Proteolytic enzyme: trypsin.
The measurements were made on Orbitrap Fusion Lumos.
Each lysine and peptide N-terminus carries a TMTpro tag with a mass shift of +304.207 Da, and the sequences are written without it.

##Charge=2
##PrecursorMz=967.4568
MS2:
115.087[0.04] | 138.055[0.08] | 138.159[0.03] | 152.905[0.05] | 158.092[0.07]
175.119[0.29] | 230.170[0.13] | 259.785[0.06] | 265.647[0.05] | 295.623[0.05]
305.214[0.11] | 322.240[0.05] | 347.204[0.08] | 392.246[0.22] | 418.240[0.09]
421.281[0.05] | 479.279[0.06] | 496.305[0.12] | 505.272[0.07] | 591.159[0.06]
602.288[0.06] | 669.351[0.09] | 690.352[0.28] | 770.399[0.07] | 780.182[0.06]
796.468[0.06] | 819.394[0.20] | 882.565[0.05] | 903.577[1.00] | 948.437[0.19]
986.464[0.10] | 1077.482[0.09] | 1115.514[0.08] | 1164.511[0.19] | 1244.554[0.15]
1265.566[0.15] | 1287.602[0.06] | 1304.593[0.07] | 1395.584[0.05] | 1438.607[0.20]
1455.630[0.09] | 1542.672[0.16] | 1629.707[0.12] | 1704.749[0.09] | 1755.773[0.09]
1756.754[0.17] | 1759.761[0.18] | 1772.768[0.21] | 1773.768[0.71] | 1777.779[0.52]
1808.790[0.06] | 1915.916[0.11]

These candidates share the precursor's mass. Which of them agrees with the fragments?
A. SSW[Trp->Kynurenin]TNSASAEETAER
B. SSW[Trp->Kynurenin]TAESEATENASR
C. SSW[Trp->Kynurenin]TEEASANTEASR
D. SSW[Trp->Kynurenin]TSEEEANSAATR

Option D, SSW[Trp->Kynurenin]TSEEEANSAATR.

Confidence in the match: 0.90
Peak identities:
175.12 y1
690.35 y7
392.25 b1
1438.61 y13-NH3
819.39 y8
1164.51 y11
948.44 y9
1542.67 y14
1265.57 y12
1244.55 b8
305.21 tag ion
1077.48 y10
669.35 b3
1455.63 y13
418.24 y4
1115.51 b7
347.20 y3
505.27 y5
770.40 b4
158.09 y1-NH3
602.29 y6-NH3
479.28 b2